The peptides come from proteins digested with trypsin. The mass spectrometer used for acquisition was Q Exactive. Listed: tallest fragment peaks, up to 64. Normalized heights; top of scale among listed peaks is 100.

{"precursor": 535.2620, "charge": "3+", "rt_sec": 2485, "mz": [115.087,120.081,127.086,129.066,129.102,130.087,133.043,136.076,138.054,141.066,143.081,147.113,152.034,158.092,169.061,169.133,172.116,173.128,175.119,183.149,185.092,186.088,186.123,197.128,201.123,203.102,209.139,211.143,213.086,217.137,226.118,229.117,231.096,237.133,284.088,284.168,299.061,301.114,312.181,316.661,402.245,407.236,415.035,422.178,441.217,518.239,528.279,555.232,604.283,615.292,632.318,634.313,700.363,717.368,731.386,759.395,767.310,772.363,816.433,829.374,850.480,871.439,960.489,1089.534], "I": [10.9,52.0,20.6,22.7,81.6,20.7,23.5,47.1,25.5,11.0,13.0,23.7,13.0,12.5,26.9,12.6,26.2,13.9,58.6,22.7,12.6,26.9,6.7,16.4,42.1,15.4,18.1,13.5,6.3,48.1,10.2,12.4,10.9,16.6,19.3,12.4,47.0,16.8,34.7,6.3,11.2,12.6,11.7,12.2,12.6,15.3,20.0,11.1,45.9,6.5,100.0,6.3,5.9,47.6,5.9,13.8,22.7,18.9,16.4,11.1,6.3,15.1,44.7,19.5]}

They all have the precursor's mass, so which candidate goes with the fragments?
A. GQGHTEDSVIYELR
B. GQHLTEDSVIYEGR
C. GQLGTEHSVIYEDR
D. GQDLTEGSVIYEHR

(D)
b and y ions matched in the spectrum: 2 for A, 2 for B, 3 for C and 10 for D.

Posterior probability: 0.99
Assignments: 175.119 y1; 312.181 y2; 441.217 y3; 604.283 y4; 717.368 y5; 816.433 y6; 960.489 y8; 1089.534 y9; 186.088 b2; 301.114 b3; 169.061 b2-NH3; 284.088 b3-NH3; 158.092 a2; 136.076 immonium Y